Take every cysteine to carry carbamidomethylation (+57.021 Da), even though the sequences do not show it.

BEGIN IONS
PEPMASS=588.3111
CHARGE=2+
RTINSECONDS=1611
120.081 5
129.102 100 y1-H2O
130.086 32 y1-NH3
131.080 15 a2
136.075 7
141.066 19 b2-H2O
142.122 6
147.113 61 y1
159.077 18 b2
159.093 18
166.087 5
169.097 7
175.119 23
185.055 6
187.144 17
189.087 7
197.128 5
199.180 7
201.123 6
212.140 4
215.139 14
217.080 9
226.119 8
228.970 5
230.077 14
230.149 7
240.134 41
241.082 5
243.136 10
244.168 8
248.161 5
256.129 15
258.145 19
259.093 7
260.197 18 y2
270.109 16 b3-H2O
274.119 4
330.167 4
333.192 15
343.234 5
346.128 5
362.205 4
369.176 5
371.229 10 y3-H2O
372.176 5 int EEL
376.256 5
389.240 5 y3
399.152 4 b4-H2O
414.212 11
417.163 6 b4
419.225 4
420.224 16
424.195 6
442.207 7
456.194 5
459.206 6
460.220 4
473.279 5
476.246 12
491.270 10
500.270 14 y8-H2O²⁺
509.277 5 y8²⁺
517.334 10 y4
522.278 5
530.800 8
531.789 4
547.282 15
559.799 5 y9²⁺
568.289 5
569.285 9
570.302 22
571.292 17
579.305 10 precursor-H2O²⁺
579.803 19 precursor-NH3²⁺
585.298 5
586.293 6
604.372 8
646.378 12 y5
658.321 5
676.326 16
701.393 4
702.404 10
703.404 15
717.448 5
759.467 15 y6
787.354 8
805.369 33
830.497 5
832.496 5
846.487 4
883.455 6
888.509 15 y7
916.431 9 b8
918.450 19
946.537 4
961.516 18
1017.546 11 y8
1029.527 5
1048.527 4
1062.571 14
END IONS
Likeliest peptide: GTEELEKELK
Match confidence: 99%
Theoretical neutral mass: 1174.6081 Da | Share of listed intensity explained: 38% | Bond coverage: 9 of 9 | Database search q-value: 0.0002 | Measured neutral mass: 1174.608 Da

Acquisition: Sample conditions: organism: Metallosphaera javensis and Candidatus Micrarchaeota ARM-1; material: whole cells; treatment: co-culture with symbiont ARM-1. Protein cleavage by trypsin. The measurements used Orbitrap Exploris 480 as the mass spectrometer and HCD for fragmentation.